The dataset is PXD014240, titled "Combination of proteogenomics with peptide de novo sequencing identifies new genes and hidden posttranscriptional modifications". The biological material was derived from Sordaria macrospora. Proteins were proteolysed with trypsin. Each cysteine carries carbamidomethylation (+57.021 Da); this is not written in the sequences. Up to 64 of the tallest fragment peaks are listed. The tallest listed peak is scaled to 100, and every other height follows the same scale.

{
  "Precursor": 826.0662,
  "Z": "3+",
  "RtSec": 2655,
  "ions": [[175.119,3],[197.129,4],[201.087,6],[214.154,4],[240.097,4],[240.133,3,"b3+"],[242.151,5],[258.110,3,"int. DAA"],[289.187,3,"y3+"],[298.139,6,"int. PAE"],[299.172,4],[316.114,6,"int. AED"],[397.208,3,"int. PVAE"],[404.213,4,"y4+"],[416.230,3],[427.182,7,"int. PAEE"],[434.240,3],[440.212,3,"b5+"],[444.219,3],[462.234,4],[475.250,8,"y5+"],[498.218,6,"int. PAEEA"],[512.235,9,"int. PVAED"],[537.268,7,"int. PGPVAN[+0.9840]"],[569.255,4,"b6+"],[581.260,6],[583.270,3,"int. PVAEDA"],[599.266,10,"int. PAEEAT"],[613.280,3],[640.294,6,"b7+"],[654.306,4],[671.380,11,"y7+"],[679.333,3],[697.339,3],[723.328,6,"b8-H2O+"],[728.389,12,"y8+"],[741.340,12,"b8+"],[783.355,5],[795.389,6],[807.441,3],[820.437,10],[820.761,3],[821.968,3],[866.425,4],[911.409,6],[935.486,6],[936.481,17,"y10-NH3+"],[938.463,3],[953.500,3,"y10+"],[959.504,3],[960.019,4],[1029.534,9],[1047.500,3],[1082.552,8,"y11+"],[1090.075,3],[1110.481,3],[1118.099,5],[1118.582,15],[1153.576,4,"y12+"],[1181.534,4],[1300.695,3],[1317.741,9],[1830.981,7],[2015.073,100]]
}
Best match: AAPAEEATPVAEDAAEQPGPVAN[+0.9840]AAK (very high)
Modified residues: deamidation on N23
Chemical formula: C105H166N28O41
Theoretical neutral mass: 2475.1765 Da
Share of listed intensity explained: 37%
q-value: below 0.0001
Protein match: AMP-activated protein kinase glycogen-binding domain-containing protein (SMACR_07073, A0A8S8ZLW7)
Taxon: Sordaria macrospora
Neutral mass: 2475.177 Da
Order not shown by the fragments: A1-P3, A4-E5, P9-A14, Q17-P18, P20-V21, A24-K26